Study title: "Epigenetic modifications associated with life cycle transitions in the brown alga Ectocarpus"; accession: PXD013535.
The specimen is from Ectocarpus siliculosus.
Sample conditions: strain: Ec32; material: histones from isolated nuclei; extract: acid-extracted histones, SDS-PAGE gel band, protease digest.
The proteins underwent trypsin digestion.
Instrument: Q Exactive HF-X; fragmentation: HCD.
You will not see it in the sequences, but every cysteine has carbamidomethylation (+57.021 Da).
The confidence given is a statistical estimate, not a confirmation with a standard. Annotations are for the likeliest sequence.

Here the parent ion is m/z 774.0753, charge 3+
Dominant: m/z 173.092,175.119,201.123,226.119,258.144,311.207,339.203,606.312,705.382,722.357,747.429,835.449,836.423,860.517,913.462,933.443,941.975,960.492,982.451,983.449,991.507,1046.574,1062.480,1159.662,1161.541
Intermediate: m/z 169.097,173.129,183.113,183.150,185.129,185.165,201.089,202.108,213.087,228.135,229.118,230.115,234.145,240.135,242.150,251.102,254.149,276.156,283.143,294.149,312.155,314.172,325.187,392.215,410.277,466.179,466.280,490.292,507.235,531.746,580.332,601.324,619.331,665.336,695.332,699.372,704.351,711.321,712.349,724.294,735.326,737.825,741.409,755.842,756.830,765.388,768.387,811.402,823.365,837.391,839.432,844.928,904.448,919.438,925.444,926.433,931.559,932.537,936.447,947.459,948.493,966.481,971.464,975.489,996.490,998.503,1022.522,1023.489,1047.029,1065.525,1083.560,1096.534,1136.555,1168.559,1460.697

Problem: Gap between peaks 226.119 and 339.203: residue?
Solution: It works out to 113.084, which fits leucine or isoleucine (L/I) (residue mass 113.084).

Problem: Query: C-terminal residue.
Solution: The residue is lysine (K).

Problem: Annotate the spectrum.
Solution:
ion	m/z
b3	226.12
y18^2	991.51
a4	311.21
y9	1046.57
y17^2	941.98
b11	1062.48
b12	1161.54
y6	747.43
y15-NH3^2	836.42
y16^2	913.46
y10	1159.66
b4	339.20
y7	860.52
b10	933.44
y2-H2O	258.14
y8	931.56
y5	619.33
b14^2	695.33
y15^2	844.93
y4	490.29
y8^2	466.28
b11^2	531.75
y5-H2O	601.32
y10^2	580.33
prec-NH3^3	768.39
y2	276.16
b15	1460.70
y20^2	1083.56
y16-H2O^2	904.45
b19^2	966.48

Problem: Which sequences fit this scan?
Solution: GPAIVGHADDEVLDAIKETLEK (99%)

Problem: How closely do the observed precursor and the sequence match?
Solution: m/z calculated: 774.0725. Resulting error: +3.6 ppm.

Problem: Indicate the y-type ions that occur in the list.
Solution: y2, y4, y5, y6, y7, y8, y9, y10, y15, y16, y17, y18 and y20.

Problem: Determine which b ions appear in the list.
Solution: b3, b4, b10, b11, b12, b14, b15 and b19.

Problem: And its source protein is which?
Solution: glutamate-1-semialdehyde 2,1-aminomutase (GSA, D7G5Q0), residues 119 to 140.